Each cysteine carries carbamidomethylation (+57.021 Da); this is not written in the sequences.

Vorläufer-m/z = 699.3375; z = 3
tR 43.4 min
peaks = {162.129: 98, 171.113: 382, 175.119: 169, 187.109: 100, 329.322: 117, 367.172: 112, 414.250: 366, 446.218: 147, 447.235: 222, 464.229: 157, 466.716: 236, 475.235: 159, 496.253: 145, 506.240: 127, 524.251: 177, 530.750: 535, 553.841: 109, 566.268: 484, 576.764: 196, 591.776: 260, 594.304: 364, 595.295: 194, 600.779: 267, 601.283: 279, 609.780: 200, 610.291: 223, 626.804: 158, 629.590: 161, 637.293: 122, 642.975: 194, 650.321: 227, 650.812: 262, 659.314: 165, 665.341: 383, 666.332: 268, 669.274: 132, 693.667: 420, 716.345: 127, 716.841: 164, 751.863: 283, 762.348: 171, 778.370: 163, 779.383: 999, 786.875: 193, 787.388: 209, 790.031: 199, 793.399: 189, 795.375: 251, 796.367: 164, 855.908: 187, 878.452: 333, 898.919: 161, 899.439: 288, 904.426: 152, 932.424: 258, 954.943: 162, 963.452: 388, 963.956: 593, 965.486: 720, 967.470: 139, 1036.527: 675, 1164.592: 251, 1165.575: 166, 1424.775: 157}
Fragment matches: 175.119 y1, 447.235 y4, 594.304 y5, 665.341 y6, 779.383 y7, 878.452 y8, 965.486 y9, 1036.527 y10, 1164.592 y11, 786.875 y15^2, 898.919 y17^2, 963.452 y18^2, 171.113 b2, 524.251 b5, 595.295 b6, 666.332 b7, 795.375 b8, 932.424 b9, 466.716 b9^2, 530.750 b10^2, 566.268 b11^2, 609.780 b12^2, 659.314 b13^2, 716.345 b14^2, 751.863 b15^2, 762.348 y7-NH3, 778.370 y15-NH3^2, 954.943 y18-NH3^2, 506.240 b5-H2O, 600.779 b12-H2O^2, 650.321 b13-H2O^2, 650.812 b13-NH3^2, 496.253 a5, 693.667 prec-NH3^3, 187.109 int. SV, 367.172 int. SHAA, 601.283 b12-H2O^2 isotope, 716.841 b14^2 isotope, 963.956 y18^2 isotope
Potential peptides:
1) AVESHAAEHQASVNAFSNAR, probability 99%
Theoretical neutral mass: 2094.9831 Da
Explained intensity: 72%
Bond coverage: 15 of 19
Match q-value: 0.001
Source protein: (thale cress) hypothetical protein (AXX17_At5g56720, A0A178UDG0)
Position in protein: 214-233
Protein's organism: Arabidopsis thaliana
Residues the ladder does not order: A1-V2, S4-H5, S17-A19

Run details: Sample source (organism): Arabidopsis thaliana. Purified TPLATE complex crosslinked with DSSO in solution, reduced, alkylated, Trypsin/LysC digested; nanoLC on 50 cm μPAC C18 column, Orbitrap Fusion Lumos data-dependent acquisition with stepped HCD. Digestion protease: trypsin.